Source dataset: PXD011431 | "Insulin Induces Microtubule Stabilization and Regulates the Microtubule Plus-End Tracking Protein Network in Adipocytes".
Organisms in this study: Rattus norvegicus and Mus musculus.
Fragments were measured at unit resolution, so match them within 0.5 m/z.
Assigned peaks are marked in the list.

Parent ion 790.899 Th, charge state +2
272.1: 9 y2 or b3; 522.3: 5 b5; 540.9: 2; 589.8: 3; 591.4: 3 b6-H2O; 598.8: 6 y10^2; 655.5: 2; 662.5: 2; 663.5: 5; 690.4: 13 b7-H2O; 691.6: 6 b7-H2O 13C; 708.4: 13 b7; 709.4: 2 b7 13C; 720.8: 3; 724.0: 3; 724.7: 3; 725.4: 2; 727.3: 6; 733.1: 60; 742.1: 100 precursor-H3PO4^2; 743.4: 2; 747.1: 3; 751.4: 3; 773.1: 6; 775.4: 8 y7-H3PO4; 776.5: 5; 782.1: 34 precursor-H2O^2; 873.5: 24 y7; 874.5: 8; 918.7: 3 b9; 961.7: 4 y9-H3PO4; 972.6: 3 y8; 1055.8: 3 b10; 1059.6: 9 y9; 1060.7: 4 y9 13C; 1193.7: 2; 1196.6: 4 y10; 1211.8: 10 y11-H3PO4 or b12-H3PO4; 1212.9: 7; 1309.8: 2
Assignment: ASLLHSVPLHSS[+79.9663]PR
Assignment confidence: strong, 85%
Next best: ASLLHSVPLHS[+79.9663]SPR (very weak, 15%)
Modifications: phosphorylation on S12
Molecular formula: C66H110N21O22P
Monoisotopic mass: 1579.7872 Da
Matched intensity: 67%
Cleavages seen: 6 of 13
Precursor neutral mass: 1579.783 Da
Order not shown by the fragments: A1-L4, P8-L9, S11-R14